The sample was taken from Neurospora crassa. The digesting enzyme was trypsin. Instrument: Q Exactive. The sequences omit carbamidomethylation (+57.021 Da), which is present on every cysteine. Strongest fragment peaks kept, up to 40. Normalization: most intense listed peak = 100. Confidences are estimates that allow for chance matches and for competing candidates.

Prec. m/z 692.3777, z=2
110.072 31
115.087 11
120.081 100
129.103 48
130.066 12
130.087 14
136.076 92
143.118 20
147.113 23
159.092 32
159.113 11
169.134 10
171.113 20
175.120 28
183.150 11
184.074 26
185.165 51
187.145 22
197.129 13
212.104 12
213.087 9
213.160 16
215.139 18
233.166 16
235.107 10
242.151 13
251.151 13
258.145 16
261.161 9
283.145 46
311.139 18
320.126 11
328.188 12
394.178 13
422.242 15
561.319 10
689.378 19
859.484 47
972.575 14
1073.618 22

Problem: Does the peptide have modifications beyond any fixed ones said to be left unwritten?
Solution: None.

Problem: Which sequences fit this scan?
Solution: FYTLGIQMALAR - confident

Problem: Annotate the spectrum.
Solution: imm(F) at 120.081; imm(Y) at 136.076; LG-CO internal at 143.118; LG internal at 171.113; y1 at 175.120; TL-CO internal at 187.145; TL-H2O internal at 197.129; TL internal at 215.139; IQ internal at 242.151; a2 at 283.145; b2 at 311.139; b3-H2O at 394.178; y5 at 561.319; y6 at 689.378; y8 at 859.484; y9 at 972.575; y10 at 1073.618

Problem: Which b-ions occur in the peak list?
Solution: b2.